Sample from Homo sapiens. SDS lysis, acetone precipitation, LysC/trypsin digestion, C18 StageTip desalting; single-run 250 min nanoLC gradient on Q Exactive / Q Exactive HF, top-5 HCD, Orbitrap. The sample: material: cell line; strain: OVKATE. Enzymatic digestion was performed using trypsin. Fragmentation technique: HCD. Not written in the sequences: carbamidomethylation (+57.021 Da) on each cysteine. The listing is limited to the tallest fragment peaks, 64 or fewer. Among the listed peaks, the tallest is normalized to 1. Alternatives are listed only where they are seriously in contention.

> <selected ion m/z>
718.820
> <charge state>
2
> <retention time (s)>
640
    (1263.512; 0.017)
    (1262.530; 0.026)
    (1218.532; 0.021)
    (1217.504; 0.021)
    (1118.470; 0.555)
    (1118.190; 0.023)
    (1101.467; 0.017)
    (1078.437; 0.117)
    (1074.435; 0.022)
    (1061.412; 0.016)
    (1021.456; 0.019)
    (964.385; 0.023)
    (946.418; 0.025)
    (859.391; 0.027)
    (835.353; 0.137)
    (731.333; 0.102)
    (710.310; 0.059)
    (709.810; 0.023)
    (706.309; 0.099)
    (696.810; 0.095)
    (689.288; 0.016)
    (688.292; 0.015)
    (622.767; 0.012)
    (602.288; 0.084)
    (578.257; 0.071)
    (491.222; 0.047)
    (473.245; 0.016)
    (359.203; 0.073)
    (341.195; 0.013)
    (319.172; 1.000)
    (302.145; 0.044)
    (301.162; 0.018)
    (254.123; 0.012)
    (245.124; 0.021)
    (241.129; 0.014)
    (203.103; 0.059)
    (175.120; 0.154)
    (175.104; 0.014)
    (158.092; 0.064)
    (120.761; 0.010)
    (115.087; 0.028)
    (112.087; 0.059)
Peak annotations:
- y3, 319.17
- b10, 1118.47
- y1, 175.12
- y8, 835.35
- y10, 1078.44
- b6, 731.33
- y7, 706.31
- b5, 602.29
- b3, 359.20
- y6, 578.26
- y1-NH3, 158.09
- b2, 203.10
- immonium R-NH3, 112.09
- precursor-NH3 2+, 710.31
- y5, 491.22
- y3-NH3, 302.15
- b7, 859.39
- b12, 1262.53
- b8, 946.42
- precursor-H2O 2+, 709.81
- y9, 964.39
- y2-NH3, 245.12
- y11-NH3, 1217.50
- y3-H2O, 301.16
- b4, 473.25
- y7-NH3, 689.29
- y10-NH3, 1061.41
- y7-H2O, 688.29
- b3-H2O, 341.20
- b12-H2O 2+, 622.77
Possible sequences:
  TTRNEEQSGDGSR - 99%
Chemical formula: C53H89N21O26 | Precursor neutral mass: 1435.625 Da